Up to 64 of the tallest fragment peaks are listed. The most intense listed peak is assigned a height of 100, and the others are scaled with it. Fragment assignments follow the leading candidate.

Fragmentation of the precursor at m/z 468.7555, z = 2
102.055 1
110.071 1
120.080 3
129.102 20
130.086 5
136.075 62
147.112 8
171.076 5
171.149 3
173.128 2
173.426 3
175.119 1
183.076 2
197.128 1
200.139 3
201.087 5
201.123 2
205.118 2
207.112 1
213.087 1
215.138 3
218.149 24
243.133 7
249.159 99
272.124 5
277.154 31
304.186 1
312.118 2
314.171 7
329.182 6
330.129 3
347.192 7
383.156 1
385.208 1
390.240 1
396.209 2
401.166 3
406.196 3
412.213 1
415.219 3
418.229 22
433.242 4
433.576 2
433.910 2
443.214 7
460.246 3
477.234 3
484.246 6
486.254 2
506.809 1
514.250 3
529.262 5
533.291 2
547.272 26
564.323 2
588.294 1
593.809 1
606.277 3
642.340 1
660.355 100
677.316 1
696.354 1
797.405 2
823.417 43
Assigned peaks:
660.355: y6
249.159: a2
136.075: imm. Y
823.417: y7
277.154: b2
547.272: y5
218.149: y2
418.229: y4
129.102: y1-H2O
147.112: y1
243.133: internal LE
443.214: internal LEAE
347.192: y3
314.171: internal LEA
329.182: y3-H2O
201.087: internal EA
130.086: y1-NH3
272.124: internal AEA
529.262: y5-H2O
200.139: y2-H2O
401.166: internal EAEA
460.246: prec-NH3(2+)
477.234: internal YLEA
330.129: internal EAE
406.196: internal YLE
215.138: internal LE-CO
312.118: internal EAE-H2O
201.123: y2-NH3
183.076: internal EA-H2O
412.213: y7(2+)
102.055: imm. E
642.340: y6-H2O
390.240: b3
First choice: IYLEAEAK (confident)
Modifications: none
Monoisotopic mass: 935.4964 Da
Explained intensity: 89%
Measured neutral mass: 935.496 Da

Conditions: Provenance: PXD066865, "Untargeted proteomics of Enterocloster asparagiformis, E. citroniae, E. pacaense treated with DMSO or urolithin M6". The enzyme used for digestion was trypsin. The peptides were measured on Orbitrap Fusion.